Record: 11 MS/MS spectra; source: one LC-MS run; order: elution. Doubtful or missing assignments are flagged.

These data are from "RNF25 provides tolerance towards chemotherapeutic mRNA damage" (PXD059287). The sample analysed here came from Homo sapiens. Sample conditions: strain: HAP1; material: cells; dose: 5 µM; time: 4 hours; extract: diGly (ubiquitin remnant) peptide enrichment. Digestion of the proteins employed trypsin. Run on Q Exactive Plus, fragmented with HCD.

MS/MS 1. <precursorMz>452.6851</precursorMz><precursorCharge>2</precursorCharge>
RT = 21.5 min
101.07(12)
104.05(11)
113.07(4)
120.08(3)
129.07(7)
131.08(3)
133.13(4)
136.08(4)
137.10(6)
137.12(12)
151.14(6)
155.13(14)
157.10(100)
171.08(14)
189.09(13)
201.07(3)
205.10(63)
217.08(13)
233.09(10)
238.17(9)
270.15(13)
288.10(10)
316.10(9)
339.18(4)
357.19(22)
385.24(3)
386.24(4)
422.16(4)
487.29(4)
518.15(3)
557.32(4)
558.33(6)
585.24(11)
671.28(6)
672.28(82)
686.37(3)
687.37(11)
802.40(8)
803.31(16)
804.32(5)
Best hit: TMSC[+125.0477]SDK[+8.0142]
ID confidence: 90%
Observed mass: 903.356 Da
Labelled peaks: 672.28 y5+, 205.10 a2+, 357.19 y3+, 155.13 y1+, 270.15 y2+, 137.12 y1-H2O+, 585.24 y4+, 104.05 immonium M, 288.10 int(SC[+125.0477]-CO), 233.09 b2+, 316.10 int(SC[+125.0477]), 339.18 y3-H2O+, 518.15 int(SC[+125.0477]SD)

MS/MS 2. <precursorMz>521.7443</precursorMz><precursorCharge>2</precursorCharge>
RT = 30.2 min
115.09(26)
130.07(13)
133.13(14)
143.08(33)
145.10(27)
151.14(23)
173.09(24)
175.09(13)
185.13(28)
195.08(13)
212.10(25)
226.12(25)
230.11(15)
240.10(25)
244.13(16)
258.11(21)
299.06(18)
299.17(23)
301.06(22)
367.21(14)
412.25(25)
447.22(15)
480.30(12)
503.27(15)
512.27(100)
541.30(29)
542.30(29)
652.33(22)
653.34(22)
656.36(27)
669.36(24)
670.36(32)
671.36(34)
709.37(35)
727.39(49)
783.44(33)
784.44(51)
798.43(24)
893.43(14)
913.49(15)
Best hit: M[+15.9949]WNDLSEK[+4.0251]
ID confidence: 75%
Observed mass: 1041.474 Da
Labelled peaks: 709.37 y6+, 151.14 y1+, 133.13 y1-H2O+, 367.21 y3+, 480.30 y4+

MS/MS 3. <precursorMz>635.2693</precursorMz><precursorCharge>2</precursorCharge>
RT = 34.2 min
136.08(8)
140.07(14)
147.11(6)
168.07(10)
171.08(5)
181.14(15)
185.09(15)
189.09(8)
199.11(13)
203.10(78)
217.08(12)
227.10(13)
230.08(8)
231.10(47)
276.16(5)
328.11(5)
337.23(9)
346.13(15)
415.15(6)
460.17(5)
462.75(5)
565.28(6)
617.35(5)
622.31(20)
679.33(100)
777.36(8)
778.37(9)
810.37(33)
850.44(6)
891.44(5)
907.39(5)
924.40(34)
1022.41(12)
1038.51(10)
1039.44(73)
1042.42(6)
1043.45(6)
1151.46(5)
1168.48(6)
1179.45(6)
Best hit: TEDNMGGC[+125.0477]GVR[+6.0201]
ID confidence: 90%
Taxon: Homo sapiens
Observed mass: 1268.524 Da
Labelled peaks: 679.33 y6+, 203.10 a2+, 1039.44 y9+, 231.10 b2+, 924.40 y8+, 810.37 y7+, 622.31 y5+, 181.14 y1+, 346.13 b3+, 1022.41 y9-NH3+, 337.23 y3+, 230.08 int(DN), 1168.48 y10+, 565.28 y4+, 328.11 b3-H2O+, 460.17 b4+, 1151.46 y10-NH3+, 907.39 y8-NH3+

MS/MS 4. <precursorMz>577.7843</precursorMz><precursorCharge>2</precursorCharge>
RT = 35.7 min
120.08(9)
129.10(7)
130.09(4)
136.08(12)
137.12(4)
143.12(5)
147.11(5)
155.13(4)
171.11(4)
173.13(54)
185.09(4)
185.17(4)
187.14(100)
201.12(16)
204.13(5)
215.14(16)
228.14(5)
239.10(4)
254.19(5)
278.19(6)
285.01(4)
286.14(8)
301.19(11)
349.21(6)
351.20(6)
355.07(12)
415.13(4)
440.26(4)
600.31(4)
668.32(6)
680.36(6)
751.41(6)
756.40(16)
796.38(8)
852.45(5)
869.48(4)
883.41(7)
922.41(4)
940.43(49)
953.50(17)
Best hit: TLGSGAC[+125.0477]GEVK[+8.0142]
ID confidence: 90%
Taxon: Homo sapiens
Observed mass: 1153.554 Da
Labelled peaks: 187.14 a2+, 940.43 y9+, 215.14 b2+, 796.38 y7+, 286.14 int(GEV), 883.41 y8+, 668.32 y5+, 143.12 int(LG-CO), 254.19 y2+, 171.11 int(LG), 155.13 y1+, 440.26 y4+, 137.12 y1-H2O+, 922.41 y9-H2O+, 415.13 int(C[+125.0477]GE)

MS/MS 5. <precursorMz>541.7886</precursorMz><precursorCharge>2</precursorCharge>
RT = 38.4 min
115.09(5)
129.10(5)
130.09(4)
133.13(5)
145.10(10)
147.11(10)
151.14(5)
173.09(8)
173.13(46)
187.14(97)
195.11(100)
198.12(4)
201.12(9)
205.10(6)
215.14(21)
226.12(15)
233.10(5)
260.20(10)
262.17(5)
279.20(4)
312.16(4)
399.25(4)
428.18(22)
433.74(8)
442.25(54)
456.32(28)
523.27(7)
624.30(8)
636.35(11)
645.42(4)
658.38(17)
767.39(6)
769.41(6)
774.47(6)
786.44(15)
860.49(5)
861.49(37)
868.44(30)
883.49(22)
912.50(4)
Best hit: TITMLDEQK[+4.0251]
ID confidence: 99%
PTMs: a SILAC label on K9
Calculated mass: 1081.5627 Da
Taxon: Homo sapiens
Observed mass: 1081.563 Da
Labelled peaks: 187.14 a2+, 868.44 y7+, 215.14 b2+, 636.35 y5+, 523.27 y4+, 767.39 y6+, 262.17 y2-NH3+, 151.14 y1+, 133.13 y1-H2O+, 279.20 y2+

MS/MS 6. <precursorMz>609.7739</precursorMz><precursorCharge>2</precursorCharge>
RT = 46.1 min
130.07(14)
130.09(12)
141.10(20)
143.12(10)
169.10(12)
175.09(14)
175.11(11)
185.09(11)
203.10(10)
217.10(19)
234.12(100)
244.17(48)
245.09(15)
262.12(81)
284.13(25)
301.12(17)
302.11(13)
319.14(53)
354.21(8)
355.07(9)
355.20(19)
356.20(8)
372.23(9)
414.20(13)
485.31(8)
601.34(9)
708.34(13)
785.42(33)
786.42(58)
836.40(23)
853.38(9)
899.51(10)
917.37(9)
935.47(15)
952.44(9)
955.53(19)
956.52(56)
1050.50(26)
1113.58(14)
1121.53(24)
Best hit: no peptide assigned
Observed mass: 1217.533 Da

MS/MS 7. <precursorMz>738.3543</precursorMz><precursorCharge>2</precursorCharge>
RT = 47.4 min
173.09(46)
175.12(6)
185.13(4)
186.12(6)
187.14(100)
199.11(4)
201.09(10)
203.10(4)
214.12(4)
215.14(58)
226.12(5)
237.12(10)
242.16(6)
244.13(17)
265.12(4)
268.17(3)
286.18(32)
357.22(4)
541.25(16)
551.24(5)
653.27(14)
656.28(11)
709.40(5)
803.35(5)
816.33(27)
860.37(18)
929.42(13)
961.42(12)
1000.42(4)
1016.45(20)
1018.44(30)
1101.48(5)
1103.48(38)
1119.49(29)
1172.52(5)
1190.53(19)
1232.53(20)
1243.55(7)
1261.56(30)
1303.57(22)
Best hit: TLAATGTGFDC[+125.0477]ASK[+8.0142]
ID confidence: 90%
Taxon: Homo sapiens
Observed mass: 1474.694 Da
Labelled peaks: 187.14 a2+, 215.14 b2+, 173.09 int(AT), 286.18 b3+, 1261.56 y12+, 1018.44 y9+, 1119.49 y10+, 1303.57 b13-H2O+, 1190.53 y11+, 860.37 y7+, 244.13 int(AAT), 541.25 y4+, 961.42 y8+, 656.28 y5+, 1243.55 y12-H2O+, 242.16 y2+, 803.35 y6+, 551.24 y10-H2O++, 1172.52 y11-H2O+, 226.12 int(AAT-H2O), 1101.48 y10-H2O+, 357.22 b4+, 185.13 int(LA), 1000.42 y9-H2O+, 268.17 b3-H2O+

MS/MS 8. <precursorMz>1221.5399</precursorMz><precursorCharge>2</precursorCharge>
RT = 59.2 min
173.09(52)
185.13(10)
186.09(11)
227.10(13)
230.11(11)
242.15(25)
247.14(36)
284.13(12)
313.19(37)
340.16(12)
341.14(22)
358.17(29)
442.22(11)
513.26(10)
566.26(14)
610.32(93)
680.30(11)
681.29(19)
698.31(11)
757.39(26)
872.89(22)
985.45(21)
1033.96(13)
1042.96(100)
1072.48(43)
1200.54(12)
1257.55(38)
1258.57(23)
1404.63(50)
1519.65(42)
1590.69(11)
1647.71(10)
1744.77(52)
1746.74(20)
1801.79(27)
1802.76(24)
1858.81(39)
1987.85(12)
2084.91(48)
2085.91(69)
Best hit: TAGQPEGGPGADFGQSC[+125.0477]FPAEAGR[+10.0083]
ID confidence: 90%
Taxon: Homo sapiens
Observed mass: 2441.065 Da
Labelled peaks: 1042.96 y20++, 610.32 y6+, 2085.91 y20+ isotope, 173.09 b2+, 1744.77 y16+, 1404.63 y12+, 2084.91 y20+, 1072.48 y9+, 1519.65 y13+, 1858.81 y18+, 1257.55 y11+, 313.19 y3+, 358.17 b4+, 1801.79 y17+, 757.39 y7+, 242.15 y2+, 341.14 b4-NH3+, 872.89 y16++, 985.45 y8+, 681.29 b8-NH3+, 566.26 b6-H2O+, 1033.96 y20-H2O++, 227.10 int(PE), 284.13 int(PEG), 1200.54 y10+, 340.16 b4-H2O+, 1987.85 y19+, 698.31 b8+, 230.11 b3+, 1590.69 y14+, 442.22 y4+, 186.09 int(GQ), 680.30 b8-H2O+, 185.13 y1+, 513.26 y5+, 1647.71 y15+

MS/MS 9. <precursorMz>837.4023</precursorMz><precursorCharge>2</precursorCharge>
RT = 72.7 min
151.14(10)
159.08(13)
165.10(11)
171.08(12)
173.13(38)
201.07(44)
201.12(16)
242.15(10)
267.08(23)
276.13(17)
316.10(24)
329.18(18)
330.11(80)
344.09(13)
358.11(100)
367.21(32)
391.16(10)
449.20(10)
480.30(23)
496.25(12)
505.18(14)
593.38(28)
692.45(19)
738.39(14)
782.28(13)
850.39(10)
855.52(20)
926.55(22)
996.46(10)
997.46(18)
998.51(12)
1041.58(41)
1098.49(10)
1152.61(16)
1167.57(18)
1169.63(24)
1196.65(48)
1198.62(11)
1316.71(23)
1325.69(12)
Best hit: C[+125.0477]EFQDAYVLLSEK[+4.0251]
ID confidence: 90%
Taxon: Homo sapiens
Observed mass: 1672.790 Da
Labelled peaks: 358.11 b2+, 330.11 a2+, 201.07 a1+, 1041.58 y9+, 173.13 int(LS-CO), 367.21 y3+, 593.38 y5+, 1169.63 y10+, 480.30 y4+, 1316.71 y11+, 926.55 y8+, 855.52 y7+, 692.45 y6+, 276.13 int(FQ), 1152.61 y10-NH3+, 201.12 int(LS), 505.18 b3+, 391.16 int(FQD), 151.14 y1+, 449.20 int(DAYV)

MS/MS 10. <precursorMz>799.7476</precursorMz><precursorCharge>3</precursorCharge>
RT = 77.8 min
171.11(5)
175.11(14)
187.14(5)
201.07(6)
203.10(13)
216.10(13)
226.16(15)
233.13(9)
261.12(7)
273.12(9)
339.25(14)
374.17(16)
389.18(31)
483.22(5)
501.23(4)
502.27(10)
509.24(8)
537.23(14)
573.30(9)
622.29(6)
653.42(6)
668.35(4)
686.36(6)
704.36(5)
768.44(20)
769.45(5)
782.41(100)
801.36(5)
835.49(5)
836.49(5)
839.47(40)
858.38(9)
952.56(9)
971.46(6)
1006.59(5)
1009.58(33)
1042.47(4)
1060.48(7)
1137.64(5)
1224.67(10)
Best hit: TTPYQIAC[+125.0477]GISQGLADNTVIAK[+8.0142]
ID confidence: 90%
Taxon: Homo sapiens
Observed mass: 2396.221 Da
Labelled peaks: 839.47 y8+, 1009.58 y10+, 389.18 int(PYQ), 768.44 y7+, 226.16 y2+, 339.25 y3+, 175.11 a2+, 203.10 b2+, 502.27 int(PYQI), 1224.67 y12+, 573.30 int(PYQIA), 952.56 y9+, 273.12 int(SQG), 1060.48 b9+, 686.36 b6-H2O+, 704.36 b6+, 1137.64 y11+, 1042.47 b9-H2O+

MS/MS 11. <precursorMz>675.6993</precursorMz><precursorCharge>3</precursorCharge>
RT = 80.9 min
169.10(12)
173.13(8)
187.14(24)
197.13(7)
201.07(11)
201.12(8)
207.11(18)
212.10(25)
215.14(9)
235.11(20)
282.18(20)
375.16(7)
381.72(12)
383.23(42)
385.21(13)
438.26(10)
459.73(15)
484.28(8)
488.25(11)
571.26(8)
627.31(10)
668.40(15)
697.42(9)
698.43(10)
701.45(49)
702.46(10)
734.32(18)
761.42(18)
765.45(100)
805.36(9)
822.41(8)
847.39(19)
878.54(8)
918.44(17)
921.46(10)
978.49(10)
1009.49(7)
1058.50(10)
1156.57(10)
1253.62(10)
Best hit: YAIC[+125.0477]SALAASALPALVM[+15.9949]SK[+4.0251]
ID confidence: 90%
Taxon: Homo sapiens
Observed mass: 2024.076 Da
Labelled peaks: 765.45 y7+, 701.45 y7-CH4SO+, 383.23 y7++, 235.11 b2+, 282.18 int(ALP), 847.39 b7+, 734.32 b6+, 207.11 a2+, 918.44 b8+, 668.40 y6+, 385.21 y3+, 169.10 int(PA), 1058.50 b10-H2O+, 878.54 y8+, 484.28 y4+